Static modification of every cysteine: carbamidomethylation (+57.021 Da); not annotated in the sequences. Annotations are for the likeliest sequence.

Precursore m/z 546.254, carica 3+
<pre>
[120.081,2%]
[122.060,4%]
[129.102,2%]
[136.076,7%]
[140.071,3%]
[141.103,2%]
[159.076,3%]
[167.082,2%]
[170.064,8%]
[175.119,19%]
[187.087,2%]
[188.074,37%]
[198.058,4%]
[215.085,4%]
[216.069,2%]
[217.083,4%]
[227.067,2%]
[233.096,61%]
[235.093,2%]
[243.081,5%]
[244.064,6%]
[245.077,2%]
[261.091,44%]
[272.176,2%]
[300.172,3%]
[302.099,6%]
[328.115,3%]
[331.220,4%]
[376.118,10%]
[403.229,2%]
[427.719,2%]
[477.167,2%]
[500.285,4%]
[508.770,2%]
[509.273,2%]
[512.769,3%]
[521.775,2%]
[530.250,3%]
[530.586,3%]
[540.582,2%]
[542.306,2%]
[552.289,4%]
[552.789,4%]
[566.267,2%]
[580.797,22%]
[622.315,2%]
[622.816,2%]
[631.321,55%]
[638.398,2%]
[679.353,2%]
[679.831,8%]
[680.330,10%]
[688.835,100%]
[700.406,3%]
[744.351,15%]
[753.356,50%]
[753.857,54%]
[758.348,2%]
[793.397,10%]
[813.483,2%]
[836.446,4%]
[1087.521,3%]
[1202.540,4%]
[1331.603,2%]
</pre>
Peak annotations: 120.081 is imm(F); 136.076 is imm(Y); 159.076 is internal TG; 175.119 is y(1); 217.083 is internal DT; 227.067 is internal ED-H2O; 233.096 is a(2); 243.081 is b(2)-H2O; 245.077 is internal ED; 261.091 is b(2); 376.118 is b(3); 403.229 is y(3); 477.167 is b(4); 508.770 is y(7)^2; 509.273 is y(7)^2 isotope; 540.582 is prec-NH3^3; 542.306 is y(4)-NH3; 552.289 is y(8)^2; 552.789 is y(8)^2 isotope; 580.797 is y(9)^2; 622.315 is y(10)-H2O^2; 622.816 is y(10)-H2O^2 isotope; 631.321 is y(10)^2; 679.831 is y(11)-H2O^2; 680.330 is y(11)-H2O^2 isotope; 688.835 is y(11)^2; 744.351 is y(12)-H2O^2; 753.356 is y(12)^2; 753.857 is y(12)^2 isotope; 836.446 is y(6)-NH3
Candidates: {"MEDTGSYFFRVER": 0.99}
Theoretical neutral mass: 1635.7351 Da
Matched intensity: 78%
Observed mass: 1635.740 Da

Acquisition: Sample organism: Homo sapiens. Digestion: trypsin. These are HCD spectra.